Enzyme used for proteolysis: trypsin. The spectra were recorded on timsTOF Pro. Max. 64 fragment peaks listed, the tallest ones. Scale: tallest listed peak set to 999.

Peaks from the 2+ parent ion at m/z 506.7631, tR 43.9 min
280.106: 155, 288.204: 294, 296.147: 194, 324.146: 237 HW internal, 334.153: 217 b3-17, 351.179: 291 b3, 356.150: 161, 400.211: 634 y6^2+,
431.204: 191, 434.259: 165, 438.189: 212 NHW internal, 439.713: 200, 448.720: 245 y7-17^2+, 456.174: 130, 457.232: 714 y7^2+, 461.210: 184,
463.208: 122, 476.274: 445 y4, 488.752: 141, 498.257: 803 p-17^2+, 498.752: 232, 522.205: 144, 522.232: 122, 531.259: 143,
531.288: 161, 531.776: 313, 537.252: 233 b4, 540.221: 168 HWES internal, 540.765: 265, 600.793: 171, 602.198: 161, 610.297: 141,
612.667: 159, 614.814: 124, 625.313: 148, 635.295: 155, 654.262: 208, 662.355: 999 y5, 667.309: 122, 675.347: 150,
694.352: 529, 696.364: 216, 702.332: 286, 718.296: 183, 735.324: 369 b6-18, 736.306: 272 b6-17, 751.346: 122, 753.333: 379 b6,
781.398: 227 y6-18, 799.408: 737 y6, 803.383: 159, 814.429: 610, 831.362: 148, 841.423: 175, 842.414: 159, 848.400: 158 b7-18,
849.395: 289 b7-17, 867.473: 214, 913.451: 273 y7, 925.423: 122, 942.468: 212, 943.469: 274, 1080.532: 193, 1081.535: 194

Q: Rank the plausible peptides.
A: VNHWESLK
Chance of being right: 0.99

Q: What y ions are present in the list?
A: y4, y5, y6 and y7.

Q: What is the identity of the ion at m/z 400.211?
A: m/z 400.211: y6^2+, the last 6 residues (HWESLK), charge 2+.

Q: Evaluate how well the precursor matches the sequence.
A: m/z calculated: 506.7642. Resulting error: -2.1 ppm.

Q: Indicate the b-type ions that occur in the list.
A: b3, b4 and b6.